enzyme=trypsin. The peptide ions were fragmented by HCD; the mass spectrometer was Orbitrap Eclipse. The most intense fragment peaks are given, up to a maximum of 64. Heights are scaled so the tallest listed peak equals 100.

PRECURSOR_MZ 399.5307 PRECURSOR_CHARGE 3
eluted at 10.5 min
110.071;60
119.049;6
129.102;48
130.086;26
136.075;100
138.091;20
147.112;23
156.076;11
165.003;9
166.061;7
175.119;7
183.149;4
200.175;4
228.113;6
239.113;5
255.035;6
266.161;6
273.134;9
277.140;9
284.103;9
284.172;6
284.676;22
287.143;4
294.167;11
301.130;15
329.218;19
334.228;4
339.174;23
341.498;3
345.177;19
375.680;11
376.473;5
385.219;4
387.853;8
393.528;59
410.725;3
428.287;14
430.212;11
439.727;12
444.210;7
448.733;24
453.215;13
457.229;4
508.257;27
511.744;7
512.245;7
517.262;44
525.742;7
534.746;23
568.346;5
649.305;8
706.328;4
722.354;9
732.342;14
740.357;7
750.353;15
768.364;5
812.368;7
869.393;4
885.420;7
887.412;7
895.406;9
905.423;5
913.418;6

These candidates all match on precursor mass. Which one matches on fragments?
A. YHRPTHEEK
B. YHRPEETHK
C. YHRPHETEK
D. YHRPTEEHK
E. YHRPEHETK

Chosen: B (YHRPEETHK). Counting the matched b and y ions gives 7 for A, 11 for B, 7 for C, 9 for D and 7 for E.

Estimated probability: 0.99
Marked peaks: 136.075: immonium Y | 110.071: immonium H | 393.528: p-H2O+++ | 129.102: y1-H2O | 517.262: y8++ | 508.257: y8-H2O++ | 130.086: y1-NH3 | 448.733: y7++ | 147.112: y1 | 345.177: y8+++ | 301.130: b2 | 439.727: y7-H2O++ | 294.167: internal HR | 273.134: a2 | 895.406: b7-H2O | 512.245: internal RPEE | 812.368: b6 | 525.742: b8++ | 885.420: a7 | 740.357: y6 | 284.172: y2 | 913.418: b7 | 266.161: y2-H2O | 239.113: internal TH | 457.229: b3 | 385.219: y3